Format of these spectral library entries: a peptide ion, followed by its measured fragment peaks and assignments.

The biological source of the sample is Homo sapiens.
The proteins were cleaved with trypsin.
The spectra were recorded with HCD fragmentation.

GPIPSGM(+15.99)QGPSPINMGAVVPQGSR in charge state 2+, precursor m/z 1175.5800
101.071 (18) <immonium Q>; 104.657 (15); 110.071 (23); 118.823 (14); 120.081 (22)
126.055 (20); 126.768 (15); 127.087 (50) <a2>; 129.102 (18); 137.116 (18)
138.055 (34); 147.113 (14); 155.081 (93) <b2>; 155.127 (17); 168.065 (19)
175.119 (91) <y1>; 185.127 (29); 196.861 (14); 201.169 (15); 204.086 (31)
226.118 (17) <int PQ>; 228.535 (16); 250.154 (21) <b3-H2O>; 252.201 (17); 262.148 (14) <y2>
280.825 (14); 319.171 (55) <y3>; 337.222 (18); 389.149 (26) <int PSGM(+15.99)>; 403.289 (14)
406.175 (14); 417.570 (16); 420.121 (28); 447.230 (28) <y4>; 510.229 (15)
517.205 (33) <int PSGM(+15.99)Q>; 526.273 (15) <y5-H2O>; 533.206 (20); 544.283 (999) <y5>; 556.215 (17)
574.228 (28) <int PSGM(+15.99)QG>; 628.313 (14); 643.352 (225) <y6>; 694.315 (22); 700.392 (15)
709.376 (30); 709.712 (148); 710.045 (25); 711.339 (16); 711.751 (22)
719.384 (18); 719.715 (25); 721.352 (57); 740.304 (17); 742.417 (108) <y7>
757.382 (18); 758.313 (22); 784.363 (18) <b8>; 813.458 (25) <y8>; 841.383 (18) <b9>
866.548 (17); 870.479 (203) <y9>; 910.789 (15); 953.877 (16); 968.447 (26)
969.998 (19); 986.500 (26); 995.520 (32); 1000.487 (18); 1001.513 (138) <y10>
1003.495 (63); 1010.012 (151) <y21-CH4SO²⁺>; 1014.008 (28); 1033.493 (20) <y21-NH3²⁺>; 1042.004 (204) <y21²⁺>
1046.540 (19); 1047.556 (22); 1055.054 (51); 1055.540 (53); 1063.564 (130)
1069.065 (18); 1069.564 (75); 1078.075 (80); 1078.573 (226); 1099.040 (15)
1115.000 (17); 1115.566 (195) <y11>; 1143.582 (56) <p-CH4SO²⁺>; 1325.701 (213) <y13>; 1329.658 (221)
1339.674 (103); 1440.654 (19); 1509.787 (125) <y15>; 1510.768 (72); 1539.718 (29)
1566.803 (153) <y16>; 1677.822 (20) <y17-NH3>; 1694.851 (30) <y17>; 1827.830 (20); 2330.565 (19)
Assignment confidence: almost certain